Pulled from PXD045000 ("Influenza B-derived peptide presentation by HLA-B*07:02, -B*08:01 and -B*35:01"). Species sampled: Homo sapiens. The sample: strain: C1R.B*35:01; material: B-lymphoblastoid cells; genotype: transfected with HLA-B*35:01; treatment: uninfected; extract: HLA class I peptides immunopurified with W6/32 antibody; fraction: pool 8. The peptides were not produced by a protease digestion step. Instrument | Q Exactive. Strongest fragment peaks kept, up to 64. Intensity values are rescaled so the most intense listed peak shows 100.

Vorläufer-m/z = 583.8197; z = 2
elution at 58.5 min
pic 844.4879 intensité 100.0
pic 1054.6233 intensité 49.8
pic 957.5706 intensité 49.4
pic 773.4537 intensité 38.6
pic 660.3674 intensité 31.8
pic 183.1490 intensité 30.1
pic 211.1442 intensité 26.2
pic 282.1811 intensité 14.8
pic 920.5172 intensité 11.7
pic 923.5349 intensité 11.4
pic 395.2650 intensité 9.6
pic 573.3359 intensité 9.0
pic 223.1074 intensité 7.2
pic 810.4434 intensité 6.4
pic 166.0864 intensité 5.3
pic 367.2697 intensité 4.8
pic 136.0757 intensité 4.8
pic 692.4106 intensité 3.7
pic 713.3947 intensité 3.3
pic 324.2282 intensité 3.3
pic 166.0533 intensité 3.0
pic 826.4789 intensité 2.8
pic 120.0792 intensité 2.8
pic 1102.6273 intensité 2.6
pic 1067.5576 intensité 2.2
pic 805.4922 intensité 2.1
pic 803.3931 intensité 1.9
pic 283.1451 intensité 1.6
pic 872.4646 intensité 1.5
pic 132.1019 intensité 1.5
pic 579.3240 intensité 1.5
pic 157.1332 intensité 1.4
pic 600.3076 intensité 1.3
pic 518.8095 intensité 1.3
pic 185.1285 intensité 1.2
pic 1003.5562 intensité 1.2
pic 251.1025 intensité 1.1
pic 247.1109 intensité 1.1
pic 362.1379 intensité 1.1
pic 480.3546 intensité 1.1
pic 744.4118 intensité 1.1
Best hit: VM[Oxidation]DLLRQYL
Match confidence: 0.90
Modified residues: oxidation on M2; Formula: C52H87N13O15S; Monoisotopic mass: 1165.6165 Da; Mass error: +7.1 ppm; Backbone bonds with an ion: 8 of 8; Taxon: Homo sapiens; Residues the ladder does not order: none
Marked peaks: 132.1019 (y1), 579.3240 (y4), 692.4106 (y5), 805.4922 (y6), 920.5172 (y7), 1067.5576 (y8), 247.1109 (b2), 362.1379 (b3), 744.4118 (b6), 872.4646 (b7), 1003.5562 (y8-CH4SO), 136.0757 (immonium Y)
Further peaks fit a co-eluting peptide: IPIALSGRDIL (2+), giving 211.1442 (b2), 324.2282 (b3), 395.2650 (b4), 573.3359 (y5), 660.3674 (y6), 773.4537 (y7), 844.4879 (y8), 923.5349 (b9), 957.5706 (y9), 1054.6233 (y10)